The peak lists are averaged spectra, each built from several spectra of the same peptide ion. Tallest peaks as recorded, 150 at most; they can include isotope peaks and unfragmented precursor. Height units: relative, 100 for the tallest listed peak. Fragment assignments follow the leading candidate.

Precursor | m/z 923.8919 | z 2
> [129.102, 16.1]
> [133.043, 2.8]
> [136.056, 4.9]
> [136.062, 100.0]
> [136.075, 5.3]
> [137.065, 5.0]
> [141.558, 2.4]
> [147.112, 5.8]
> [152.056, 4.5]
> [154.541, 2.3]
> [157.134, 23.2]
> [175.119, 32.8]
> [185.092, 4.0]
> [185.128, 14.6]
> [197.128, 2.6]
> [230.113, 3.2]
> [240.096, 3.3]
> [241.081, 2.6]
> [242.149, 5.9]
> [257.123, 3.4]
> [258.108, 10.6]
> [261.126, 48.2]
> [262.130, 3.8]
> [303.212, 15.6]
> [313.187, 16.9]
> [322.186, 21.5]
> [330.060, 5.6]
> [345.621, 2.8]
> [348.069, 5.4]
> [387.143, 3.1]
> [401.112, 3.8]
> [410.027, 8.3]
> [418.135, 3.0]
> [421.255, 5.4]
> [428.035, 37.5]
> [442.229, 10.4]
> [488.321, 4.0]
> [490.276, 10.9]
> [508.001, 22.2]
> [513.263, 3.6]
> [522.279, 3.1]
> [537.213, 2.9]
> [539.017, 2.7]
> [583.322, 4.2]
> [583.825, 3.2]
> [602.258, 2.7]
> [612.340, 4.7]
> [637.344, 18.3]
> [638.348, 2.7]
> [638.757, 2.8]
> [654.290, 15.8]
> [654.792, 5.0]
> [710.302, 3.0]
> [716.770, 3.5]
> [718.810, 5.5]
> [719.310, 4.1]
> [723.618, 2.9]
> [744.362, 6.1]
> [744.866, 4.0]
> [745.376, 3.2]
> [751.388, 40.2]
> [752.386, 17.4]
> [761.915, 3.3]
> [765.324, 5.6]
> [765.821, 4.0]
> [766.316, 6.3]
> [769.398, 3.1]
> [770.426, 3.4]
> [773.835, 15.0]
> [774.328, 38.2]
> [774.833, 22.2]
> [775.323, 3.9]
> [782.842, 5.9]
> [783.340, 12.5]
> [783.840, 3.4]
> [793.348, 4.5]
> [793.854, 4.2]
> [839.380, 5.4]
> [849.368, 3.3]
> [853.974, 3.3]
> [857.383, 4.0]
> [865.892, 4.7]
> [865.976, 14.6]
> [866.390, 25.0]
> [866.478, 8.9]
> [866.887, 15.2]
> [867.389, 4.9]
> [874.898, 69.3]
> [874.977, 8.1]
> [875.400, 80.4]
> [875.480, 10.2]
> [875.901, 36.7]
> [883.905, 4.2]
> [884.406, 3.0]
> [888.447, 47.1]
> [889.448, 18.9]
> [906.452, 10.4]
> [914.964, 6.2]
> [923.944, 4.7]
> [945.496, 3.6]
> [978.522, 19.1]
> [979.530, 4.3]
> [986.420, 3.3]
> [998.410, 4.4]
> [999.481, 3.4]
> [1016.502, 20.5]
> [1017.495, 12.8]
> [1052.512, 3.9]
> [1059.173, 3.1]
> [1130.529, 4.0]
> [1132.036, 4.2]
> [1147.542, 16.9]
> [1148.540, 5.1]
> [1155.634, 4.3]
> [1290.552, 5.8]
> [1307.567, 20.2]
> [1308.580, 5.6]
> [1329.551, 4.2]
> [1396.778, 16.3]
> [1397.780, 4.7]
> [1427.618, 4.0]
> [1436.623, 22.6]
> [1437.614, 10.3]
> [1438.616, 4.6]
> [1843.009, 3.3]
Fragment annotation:
mz,ion
133.043,imm(C(cam))
157.134,a_2
175.119,y_1
185.128,b_2
230.113,int QE-CO
240.096,int QE-H2O
242.149,int LQ
258.108,int QE
313.187,b_3
322.186,y_2
418.135,int QEC(+57.02)
421.255,y_3
442.229,b_4
490.276,y_4-H3PO4
602.258,b_5
637.344,y_5-H3PO4
638.348,y_5-H3PO4 iso1
654.290,y_10-H3PO4++
654.792,y_10-H3PO4++ iso1
718.810,y_11-H3PO4++
719.310,y_11-H3PO4++ iso1
751.388,y_6-H3PO4
752.386,y_6-H3PO4 iso1
782.842,y_12-H3PO4++
839.380,y_13-H3PO4++
849.368,y_6
874.898,precursor-H3PO4++
875.400,precursor-H3PO4++ iso1
875.901,precursor-H3PO4++ iso2
888.447,y_7-H3PO4
889.448,y_7-H3PO4 iso1
986.420,y_7
998.410,b_8
1016.502,y_8-H3PO4
1017.495,y_8-H3PO4 iso1
1147.542,y_9-H3PO4
1148.540,y_9-H3PO4 iso1
1307.567,y_10-H3PO4
1308.580,y_10-H3PO4 iso1
1427.618,b_12-H3PO4
1436.623,y_11-H3PO4
1437.614,y_11-H3PO4 iso1
1438.616,y_11-H3PO4 iso2
Leading candidate: ALQEC(+57.02)MQHNFS(+79.97)VFR
Match probability: 0.99
Elemental formula: C76H116N23O25PS2
Calculated monoisotopic mass: 1845.7692 Da
Matched intensity: 49%
Bond coverage: 9 of 13
From protein: Succinate dehydrogenase flavoprotein subunit (sdhA, P0AC41)
Residues: 462-475
Protein's organism: Escherichia coli

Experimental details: The sample was sourced from Escherichia coli. Fragmentation used: HCD.